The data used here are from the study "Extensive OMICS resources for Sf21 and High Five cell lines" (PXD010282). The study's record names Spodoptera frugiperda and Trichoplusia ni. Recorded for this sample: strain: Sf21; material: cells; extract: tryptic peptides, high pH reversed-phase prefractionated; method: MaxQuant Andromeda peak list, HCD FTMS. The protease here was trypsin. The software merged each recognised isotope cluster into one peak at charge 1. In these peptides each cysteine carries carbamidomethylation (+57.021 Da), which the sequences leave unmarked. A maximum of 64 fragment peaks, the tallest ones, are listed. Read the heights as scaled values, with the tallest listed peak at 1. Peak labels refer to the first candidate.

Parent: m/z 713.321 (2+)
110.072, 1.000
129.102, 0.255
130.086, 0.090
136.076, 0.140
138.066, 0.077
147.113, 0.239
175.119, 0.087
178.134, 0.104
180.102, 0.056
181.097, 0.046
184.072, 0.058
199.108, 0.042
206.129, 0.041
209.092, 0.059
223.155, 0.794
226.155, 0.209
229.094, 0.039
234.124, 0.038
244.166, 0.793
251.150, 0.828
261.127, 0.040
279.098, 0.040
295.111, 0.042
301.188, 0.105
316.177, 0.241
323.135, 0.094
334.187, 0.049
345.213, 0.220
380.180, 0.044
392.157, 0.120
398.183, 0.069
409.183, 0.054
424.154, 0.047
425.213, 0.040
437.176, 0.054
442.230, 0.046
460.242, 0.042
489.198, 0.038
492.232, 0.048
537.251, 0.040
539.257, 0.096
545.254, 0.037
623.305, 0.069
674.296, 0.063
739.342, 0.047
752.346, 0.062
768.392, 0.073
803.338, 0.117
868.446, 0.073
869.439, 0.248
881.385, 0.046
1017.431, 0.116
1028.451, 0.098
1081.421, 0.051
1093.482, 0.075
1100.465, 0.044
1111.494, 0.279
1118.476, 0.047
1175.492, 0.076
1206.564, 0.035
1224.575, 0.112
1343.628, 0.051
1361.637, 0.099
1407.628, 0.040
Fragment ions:
imm H	110.072
y1-H2O	129.102
y1-NH3	130.086
imm Y	136.076
y1	147.113
int TP-H2O	181.097
int TP	199.108
a2	223.155
y2-H2O	226.155
y2	244.166
b2	251.150
int LM[Oxidation]	261.127
int YD	279.098
int M[Oxidation]F	295.111
b3-CH4SO	334.187
y3	345.213
b3	398.183
int M[Oxidation]FE	424.154
y4-H2O	442.230
y4	460.242
b4	545.254
y5	623.305
b5	674.296
b6-CH4SO	739.342
y6	752.346
b6	803.338
y7	881.385
b8-CH4SO	1017.431
y8	1028.451
b8	1081.421
y9-CH4SO	1111.494
b9-CH4SO	1118.476
y9	1175.492
y10-CH4SO	1224.575
Ranked matches:
1. HLM[Oxidation]FEEYDTPK, almost certain, 99%
Elemental formula: C64H92N14O21S | Monoisotopic mass: 1424.6282 Da | Cleavages seen: 9 of 10 | Neutral mass: 1424.627 Da | Order taken from the database: H1-L2